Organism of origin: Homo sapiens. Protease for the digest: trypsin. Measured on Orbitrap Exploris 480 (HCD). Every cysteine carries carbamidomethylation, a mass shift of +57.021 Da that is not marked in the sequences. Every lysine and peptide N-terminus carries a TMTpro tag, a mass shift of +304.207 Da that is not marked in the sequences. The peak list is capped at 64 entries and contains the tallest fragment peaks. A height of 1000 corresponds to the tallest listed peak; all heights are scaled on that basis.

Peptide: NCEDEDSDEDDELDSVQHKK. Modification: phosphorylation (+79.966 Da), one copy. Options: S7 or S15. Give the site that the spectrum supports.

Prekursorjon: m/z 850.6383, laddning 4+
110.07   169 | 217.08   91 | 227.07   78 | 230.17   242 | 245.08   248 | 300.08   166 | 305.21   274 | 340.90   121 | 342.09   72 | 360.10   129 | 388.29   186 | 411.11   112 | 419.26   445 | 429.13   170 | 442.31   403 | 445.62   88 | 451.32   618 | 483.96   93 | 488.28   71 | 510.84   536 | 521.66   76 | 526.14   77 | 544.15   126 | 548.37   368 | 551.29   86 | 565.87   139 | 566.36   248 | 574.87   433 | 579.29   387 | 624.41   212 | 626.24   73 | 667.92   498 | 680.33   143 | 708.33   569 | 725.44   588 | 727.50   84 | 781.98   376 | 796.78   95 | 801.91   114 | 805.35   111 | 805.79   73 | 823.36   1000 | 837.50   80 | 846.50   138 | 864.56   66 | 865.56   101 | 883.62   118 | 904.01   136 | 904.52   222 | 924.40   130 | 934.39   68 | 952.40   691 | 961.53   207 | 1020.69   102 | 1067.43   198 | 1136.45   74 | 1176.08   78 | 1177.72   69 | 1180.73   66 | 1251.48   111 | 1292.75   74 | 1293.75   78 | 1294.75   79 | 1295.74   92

The site turns out to be S7: NCEDEDS(+79.97)DEDDELDSVQHKK. y6^2+ at 667.92, y7^2+ at 725.44 and y8^2+ at 781.98 will fit S7 but will not fit S15.

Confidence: very high
Assigned peaks: y1 = 451.32 | y2 = 883.62 | y2^2+ = 442.31 | y3 = 1020.69 | y3^2+ = 510.84 | y3^3+ = 340.90 | y4^2+ = 574.87 | y5^2+ = 624.41 | y6^2+ = 667.92 | y6^3+ = 445.62 | y7^2+ = 725.44 | y7^3+ = 483.96 | y8^2+ = 781.98 | y8^3+ = 521.66 | y9^2+ = 846.50 | y10^2+ = 904.01 | y11^2+ = 961.53 | b1 = 419.26 | b2 = 579.29 | b3 = 708.33 | b4 = 823.36 | b5 = 952.40 | b6 = 1067.43 | y4-17^2+ = 566.36 | y9-18^2+ = 837.50 | b4-18 = 805.35 | b5-18 = 934.39 | b7-98 = 1136.45 | b8-98 = 1251.48 | a2 = 551.29 | a3 = 680.33 | a5 = 924.40 | ED-28 internal = 217.08 | ED-18 internal = 227.07 | ED internal = 245.08 | DED-18 internal = 342.09 | DED internal = 360.10 | immonium H = 110.07 | tag ion = 305.21 | y10^2+ isotope = 904.52